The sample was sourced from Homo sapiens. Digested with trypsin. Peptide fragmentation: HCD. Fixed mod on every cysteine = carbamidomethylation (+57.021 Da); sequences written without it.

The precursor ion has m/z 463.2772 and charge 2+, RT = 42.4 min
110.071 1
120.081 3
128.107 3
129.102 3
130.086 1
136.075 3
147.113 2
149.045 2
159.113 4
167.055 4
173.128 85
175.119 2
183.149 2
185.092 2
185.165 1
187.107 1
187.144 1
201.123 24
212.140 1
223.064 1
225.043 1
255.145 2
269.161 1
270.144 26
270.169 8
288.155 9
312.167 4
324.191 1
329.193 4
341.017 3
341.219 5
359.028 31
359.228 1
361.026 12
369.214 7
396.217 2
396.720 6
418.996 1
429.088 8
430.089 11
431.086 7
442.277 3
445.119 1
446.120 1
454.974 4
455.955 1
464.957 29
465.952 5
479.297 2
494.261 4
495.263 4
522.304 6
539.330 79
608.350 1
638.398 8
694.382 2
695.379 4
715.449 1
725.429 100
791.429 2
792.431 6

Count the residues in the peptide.
The peptide has 9 residues.

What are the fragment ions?
175.119 (y1) | 329.193 (y3) | 442.277 (y4) | 539.330 (y5) | 270.169 (y5++) | 638.398 (y6) | 725.429 (y7) | 201.123 (b2) | 288.155 (b3) | 255.145 (y2-NH3) | 312.167 (y3-NH3) | 522.304 (y5-NH3) | 270.144 (b3-H2O) | 369.214 (b4-H2O) | 173.128 (a2) | 159.113 (internal SV-CO) | 187.107 (internal SV)

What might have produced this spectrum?
SISVPLGPR
Confidence: 0.99
Competing matches: -